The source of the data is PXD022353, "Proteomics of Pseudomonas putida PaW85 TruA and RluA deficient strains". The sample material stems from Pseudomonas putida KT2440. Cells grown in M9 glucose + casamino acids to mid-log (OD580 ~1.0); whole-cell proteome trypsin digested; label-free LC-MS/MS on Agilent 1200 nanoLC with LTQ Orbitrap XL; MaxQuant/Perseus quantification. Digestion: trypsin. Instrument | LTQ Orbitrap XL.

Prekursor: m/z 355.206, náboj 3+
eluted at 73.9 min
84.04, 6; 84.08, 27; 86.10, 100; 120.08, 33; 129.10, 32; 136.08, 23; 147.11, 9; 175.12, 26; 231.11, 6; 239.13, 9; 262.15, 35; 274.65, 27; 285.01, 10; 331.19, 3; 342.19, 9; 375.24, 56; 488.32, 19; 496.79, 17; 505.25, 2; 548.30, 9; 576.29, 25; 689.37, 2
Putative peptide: ANRYALLSR
How sure: 0.99
Mods: none | Molecular formula: C46H78N16O13 | Intensity explained: 67% | Bonds covered: 7 of 8 | Observed mass: 1062.596 Da
Ion assignments: [(175.12, "y1 +R"), (262.15, "y2 +S"), (375.24, "y3 +L"), (488.32, "y4 +L"), (496.79, "y8^2"), (342.19, "b3 +ANR"), (505.25, "b4 +Y"), (576.29, "b5 +A"), (689.37, "b6 +L"), (548.30, "a5"), (86.10, "immonium L/I"), (136.08, "immonium Y")]